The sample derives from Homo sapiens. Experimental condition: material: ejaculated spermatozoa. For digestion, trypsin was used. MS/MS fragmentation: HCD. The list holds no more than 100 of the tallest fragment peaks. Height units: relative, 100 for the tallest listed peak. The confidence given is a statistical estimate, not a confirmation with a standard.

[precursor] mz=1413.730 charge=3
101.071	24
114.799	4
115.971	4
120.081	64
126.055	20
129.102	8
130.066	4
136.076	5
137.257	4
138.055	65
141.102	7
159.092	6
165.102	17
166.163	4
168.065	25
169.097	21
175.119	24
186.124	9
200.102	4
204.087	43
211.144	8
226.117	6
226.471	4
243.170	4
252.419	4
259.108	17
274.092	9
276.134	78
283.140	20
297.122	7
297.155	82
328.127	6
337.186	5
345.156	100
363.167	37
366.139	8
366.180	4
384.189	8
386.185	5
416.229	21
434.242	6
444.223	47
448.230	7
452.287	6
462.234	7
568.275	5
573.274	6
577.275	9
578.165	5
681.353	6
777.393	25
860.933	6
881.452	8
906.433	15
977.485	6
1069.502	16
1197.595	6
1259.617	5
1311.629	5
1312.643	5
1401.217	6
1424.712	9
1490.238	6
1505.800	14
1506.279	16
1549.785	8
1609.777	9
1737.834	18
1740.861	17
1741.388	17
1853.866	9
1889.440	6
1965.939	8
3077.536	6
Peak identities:
y1 +R: 175.119
y3 +LC(cam): 448.230
y4 +E: 577.275
y6 +SL: 777.393
y7 +E: 906.433
y8 +Y: 1069.502
y9 +K: 1197.595
y10 +N: 1311.629
y11 +L: 1424.712
y13 +GQ: 1609.777
y14 +Q: 1737.834
y16 +LD: 1965.939
y23 2+: 1401.217
y25 2+ +PL: 1506.279
y26 2+ +S: 1549.785
y30 2+: 1741.388
y33 2+ +PAQ: 1889.440
b2 +FQ: 276.134
b3 +S: 363.167
b4 +V: 462.234
y14-NH3 2+: 860.933
b2-NH3: 259.108
b3-H2O: 345.156
b4-H2O: 444.223
a4: 434.242
internal PA-CO: 141.102
internal PA: 169.097
internal AQ: 200.102
internal PL: 211.144
internal QP: 226.117
internal QPG: 283.140
internal PAQ: 297.155
internal PGQT: 384.189
internal PGQTSP: 568.275
imm(Q): 101.071
imm(F): 120.081
imm(Y): 136.076
y10 iso1: 1312.643
Interpretation: FQSVPAQPGQTSPLLQ(deam)YFGILLDQGQLNKYESLELC(cam)R (confidence 60%); or FQSVPAQPGQTSPLLQYFGILLDQ(deam)GQLNKYESLELC(cam)R (confidence 25%)
Too few site-determining ions to place the modification firmly.
Protein match: Clathrin heavy chain 1 (CLTC, Q00610) | Protein positions: 401-437 | Species: Homo sapiens